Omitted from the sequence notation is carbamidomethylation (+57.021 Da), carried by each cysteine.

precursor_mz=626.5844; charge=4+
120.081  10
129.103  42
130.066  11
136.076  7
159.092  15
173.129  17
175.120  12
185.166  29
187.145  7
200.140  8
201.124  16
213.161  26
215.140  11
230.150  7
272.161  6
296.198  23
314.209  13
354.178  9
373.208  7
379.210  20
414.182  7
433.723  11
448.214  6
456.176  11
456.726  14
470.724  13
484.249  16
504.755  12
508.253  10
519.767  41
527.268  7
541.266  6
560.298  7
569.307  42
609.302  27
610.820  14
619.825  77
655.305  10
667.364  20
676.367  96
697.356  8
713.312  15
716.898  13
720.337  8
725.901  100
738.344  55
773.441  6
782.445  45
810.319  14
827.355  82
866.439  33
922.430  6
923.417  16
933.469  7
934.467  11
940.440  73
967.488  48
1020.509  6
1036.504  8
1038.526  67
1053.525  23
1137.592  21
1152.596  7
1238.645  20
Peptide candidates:
- GDAKPEDNLLVLTVATKETEGFR [secure, 99%]
PTMs: none | Molecular formula: C109H179N29O38 | Monoisotopic mass: 2502.2966 Da | Backbone bonds with an ion: 15 of 22 | Source protein: Procollagen-lysine,2-oxoglutarate 5-dioxygenase 1 (PLOD1, Q02809) | Species: Homo sapiens
Fragment assignments:
120.081  10 imm(F)
129.103  42 unassigned
130.066  11 unassigned
136.076  7 unassigned
159.092  15 unassigned
173.129  17 internal-TV-CO
175.120  12 y1
185.166  29 internal-LV-CO
187.145  7 internal-LT-CO
200.140  8 internal-AK
201.124  16 internal-TV
213.161  26 internal-LV
215.140  11 internal-LT
230.150  7 internal-TK
272.161  6 internal-TVA
296.198  23 internal-VLT-H2O
314.209  13 internal-VLT
354.178  9 b4-H2O
373.208  7 internal-TVAT
379.210  20 y3
414.182  7 b8²⁺
433.723  11 y7²⁺
448.214  6 unassigned
456.176  11 internal-PEDN
456.726  14 unassigned
470.724  13 b9²⁺
484.249  16 y8²⁺
504.755  12 unassigned
508.253  10 y4
519.767  41 y9²⁺
527.268  7 b10²⁺
541.266  6 unassigned
560.298  7 y10-H2O²⁺
569.307  42 unassigned
609.302  27 y5
610.820  14 y11-H2O²⁺
619.825  77 y11²⁺
655.305  10 unassigned
667.364  20 y12-H2O²⁺
676.367  96 y12²⁺
697.356  8 unassigned
713.312  15 b7
716.898  13 y13-H2O²⁺
720.337  8 y6-H2O
725.901  100 y13²⁺
738.344  55 y6
773.441  6 y14-H2O²⁺
782.445  45 y14²⁺
810.319  14 unassigned
827.355  82 b8
866.439  33 y7
922.430  6 b9-H2O
923.417  16 b9-NH3
933.469  7 unassigned
934.467  11 unassigned
940.440  73 b9
967.488  48 y8
1020.509  6 y9-H2O
1036.504  8 b10-NH3
1038.526  67 y9
1053.525  23 b10
1137.592  21 y10
1152.596  7 b11
1238.645  20 y11

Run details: Organism of origin: Homo sapiens. Digestion of the proteins employed trypsin. Fragmented by HCD.